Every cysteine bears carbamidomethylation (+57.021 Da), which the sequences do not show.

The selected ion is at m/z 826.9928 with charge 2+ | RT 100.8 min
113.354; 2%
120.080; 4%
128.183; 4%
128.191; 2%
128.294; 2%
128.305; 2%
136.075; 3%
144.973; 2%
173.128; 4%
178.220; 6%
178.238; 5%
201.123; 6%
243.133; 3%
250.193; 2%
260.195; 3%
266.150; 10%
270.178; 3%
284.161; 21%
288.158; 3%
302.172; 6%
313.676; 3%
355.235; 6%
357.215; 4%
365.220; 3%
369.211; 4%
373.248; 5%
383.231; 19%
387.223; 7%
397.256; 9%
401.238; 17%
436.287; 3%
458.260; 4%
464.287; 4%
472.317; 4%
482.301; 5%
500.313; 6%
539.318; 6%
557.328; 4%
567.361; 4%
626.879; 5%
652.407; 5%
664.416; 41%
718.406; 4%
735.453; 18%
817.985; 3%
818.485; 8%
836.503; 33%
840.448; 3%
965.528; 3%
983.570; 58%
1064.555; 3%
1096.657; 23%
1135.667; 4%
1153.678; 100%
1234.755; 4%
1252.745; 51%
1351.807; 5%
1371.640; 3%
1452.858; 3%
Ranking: {"LSTVVGLFTAPGLHLK": "secure"}
Chemical formula: C78H129N19O20; Calculated monoisotopic mass: 1651.9661 Da; Precursor error: +3.0 ppm; Share of listed intensity explained: 85%; Backbone bonds with an ion: 12 of 15; Measured neutral mass: 1651.971 Da; Termini: one end was not made by the enzyme; Residues the ladder does not order: L1-S2, G12-L13, L15-K16
Peak labels: 260.195 (y2); 397.256 (y3); 567.361 (y5); 664.416 (y6); 735.453 (y7); 836.503 (y8); 983.570 (y9); 1096.657 (y10); 1153.678 (y11); 1252.745 (y12); 626.879 (y12^2); 1351.807 (y13); 1452.858 (y14); 201.123 (b2); 302.172 (b3); 401.238 (b4); 500.313 (b5); 557.328 (b6); 1135.667 (y11-18); 1234.755 (y12-18); 284.161 (b3-18); 383.231 (b4-18); 482.301 (b5-18); 539.318 (b6-18); 652.407 (b7-18); 173.128 (a2); 373.248 (a4); 472.317 (a5); 817.985 (parent-18^2); 818.485 (parent-17^2); 288.158 (internal-STV); 357.215 (internal-TVVG); 387.223 (internal-STVV); 120.080 (imm. F)

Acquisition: Digestion enzyme: trypsin. Fragmentation by HCD; spectra measured on Orbitrap Fusion Lumos.